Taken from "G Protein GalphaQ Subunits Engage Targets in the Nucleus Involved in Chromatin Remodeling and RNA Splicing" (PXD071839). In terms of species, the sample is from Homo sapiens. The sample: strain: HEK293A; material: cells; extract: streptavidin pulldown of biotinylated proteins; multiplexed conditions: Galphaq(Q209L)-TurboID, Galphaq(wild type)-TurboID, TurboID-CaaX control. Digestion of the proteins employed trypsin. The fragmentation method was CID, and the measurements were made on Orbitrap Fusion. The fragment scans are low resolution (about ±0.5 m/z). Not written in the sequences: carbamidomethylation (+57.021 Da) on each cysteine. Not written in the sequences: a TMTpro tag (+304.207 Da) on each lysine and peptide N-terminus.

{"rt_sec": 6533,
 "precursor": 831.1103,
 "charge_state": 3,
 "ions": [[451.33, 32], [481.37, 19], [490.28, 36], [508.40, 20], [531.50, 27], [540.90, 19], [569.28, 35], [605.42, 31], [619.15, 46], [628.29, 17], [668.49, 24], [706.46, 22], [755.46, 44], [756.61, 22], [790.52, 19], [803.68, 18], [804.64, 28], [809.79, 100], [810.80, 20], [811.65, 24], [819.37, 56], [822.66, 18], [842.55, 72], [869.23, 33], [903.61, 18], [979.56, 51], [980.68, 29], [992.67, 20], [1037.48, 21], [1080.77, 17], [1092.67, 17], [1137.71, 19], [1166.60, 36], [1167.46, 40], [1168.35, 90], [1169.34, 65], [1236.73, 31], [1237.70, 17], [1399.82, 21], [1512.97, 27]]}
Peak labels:
451.33,y1
508.40,y2
668.49,y3
755.46,y4
842.55,y5
979.56,y6
1092.67,y7
628.29,y8++
706.46,y10++
1037.48,y15++
531.50,b2
1080.77,b6
540.90,b6++
1137.71,b7
1236.73,b8
619.15,b8++
1399.82,b9
1512.97,b10
869.23,b12++
992.67,b14++
903.61,b13-H2O++
490.28,y6++ or y2-H2O
756.61,y4 isotope
980.68,y6 isotope
1237.70,b8 isotope
Peptide call: IIYEQEGVYIHSSCGK (near certain)
Modifications: only the fixed ones | Molecular formula: C99[13C]14H177N23[15N]4O33S | Precursor mass error: +0.7 ppm | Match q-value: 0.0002 | Species: Homo sapiens | Observed mass: 2490.309 Da | Order not shown by the fragments: Y3-E6